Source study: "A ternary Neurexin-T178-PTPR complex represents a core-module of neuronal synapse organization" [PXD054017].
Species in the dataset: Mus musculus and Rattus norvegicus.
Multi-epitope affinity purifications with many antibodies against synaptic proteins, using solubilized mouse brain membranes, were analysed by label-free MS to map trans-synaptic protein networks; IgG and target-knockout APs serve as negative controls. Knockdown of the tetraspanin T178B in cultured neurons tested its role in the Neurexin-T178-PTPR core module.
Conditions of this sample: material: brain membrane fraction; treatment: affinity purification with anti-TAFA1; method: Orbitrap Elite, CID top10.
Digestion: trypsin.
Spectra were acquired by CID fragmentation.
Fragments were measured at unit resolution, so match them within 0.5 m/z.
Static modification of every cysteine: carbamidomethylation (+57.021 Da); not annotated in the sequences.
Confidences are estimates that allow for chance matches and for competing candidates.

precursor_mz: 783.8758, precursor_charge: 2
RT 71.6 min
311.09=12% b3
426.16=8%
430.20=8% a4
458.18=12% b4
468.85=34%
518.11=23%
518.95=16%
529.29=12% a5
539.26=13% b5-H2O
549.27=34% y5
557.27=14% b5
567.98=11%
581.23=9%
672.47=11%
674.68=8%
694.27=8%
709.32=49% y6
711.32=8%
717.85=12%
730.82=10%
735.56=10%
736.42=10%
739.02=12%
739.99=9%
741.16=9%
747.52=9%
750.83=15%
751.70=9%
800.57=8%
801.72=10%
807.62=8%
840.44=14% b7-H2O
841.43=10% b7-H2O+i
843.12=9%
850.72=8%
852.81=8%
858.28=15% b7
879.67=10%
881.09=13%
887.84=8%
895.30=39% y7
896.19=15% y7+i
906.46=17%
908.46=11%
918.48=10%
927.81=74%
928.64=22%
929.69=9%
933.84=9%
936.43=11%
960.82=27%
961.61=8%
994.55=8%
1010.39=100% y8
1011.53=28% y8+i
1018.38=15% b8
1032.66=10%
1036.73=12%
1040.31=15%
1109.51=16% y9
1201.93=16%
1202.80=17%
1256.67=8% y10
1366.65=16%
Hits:
1. S[-18.0106]IQFVDWCPTGFK (confidence 80%)
2. none of these (confidence 20%)
Measured neutral mass: 1565.737 Da